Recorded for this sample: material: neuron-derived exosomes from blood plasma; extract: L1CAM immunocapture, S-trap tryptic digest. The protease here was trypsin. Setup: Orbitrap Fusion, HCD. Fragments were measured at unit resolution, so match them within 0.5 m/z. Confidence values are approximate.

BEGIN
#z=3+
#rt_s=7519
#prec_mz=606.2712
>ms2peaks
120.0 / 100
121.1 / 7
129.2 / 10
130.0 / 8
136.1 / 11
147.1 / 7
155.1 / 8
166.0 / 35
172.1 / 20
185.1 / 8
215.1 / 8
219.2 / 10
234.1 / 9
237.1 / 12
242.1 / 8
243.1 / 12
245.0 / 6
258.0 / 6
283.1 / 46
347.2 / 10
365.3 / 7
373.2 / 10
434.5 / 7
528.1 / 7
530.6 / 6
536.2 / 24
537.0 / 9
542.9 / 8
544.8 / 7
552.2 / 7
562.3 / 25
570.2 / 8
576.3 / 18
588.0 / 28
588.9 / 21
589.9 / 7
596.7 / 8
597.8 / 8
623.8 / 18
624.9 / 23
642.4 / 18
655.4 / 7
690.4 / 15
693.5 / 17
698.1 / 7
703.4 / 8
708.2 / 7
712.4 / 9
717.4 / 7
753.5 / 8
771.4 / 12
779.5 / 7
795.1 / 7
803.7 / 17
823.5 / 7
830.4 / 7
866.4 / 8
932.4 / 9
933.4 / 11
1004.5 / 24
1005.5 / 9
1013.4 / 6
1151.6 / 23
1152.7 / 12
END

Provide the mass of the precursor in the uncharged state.
The calculation (m/z − 1.00728) × 3 returns 1815.792 Da.

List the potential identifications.
AGEDPHSFYFPGQFAF
Confidence: 99%

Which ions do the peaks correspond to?
120.0 F immonium, 129.2 b2+, 136.1 Y immonium, 166.0 y1+, 219.2 y2-H2O+, 237.1 y2+, 258.0 b3+, 373.2 b4+, 552.2 y5-NH3+, 576.3 b10++, 624.9 b11++, 717.4 b13++, 771.4 y13-H2O++, 1004.5 b9+, 1005.5 b9+ 13C, 1151.6 b10+, 1152.7 b10+ 13C

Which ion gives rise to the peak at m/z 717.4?
The identity of the m/z 717.4 peak is b13++: the first 13 residues (AGEDPHSFYFPGQ), charge 2+.

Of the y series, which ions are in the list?
y1 and y2.

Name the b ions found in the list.
b2, b3, b4, b9, b10, b11 and b13.

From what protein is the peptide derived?
Retinoic acid receptor responder protein 2 (RARRES2, Q99969), residues 141 to 156.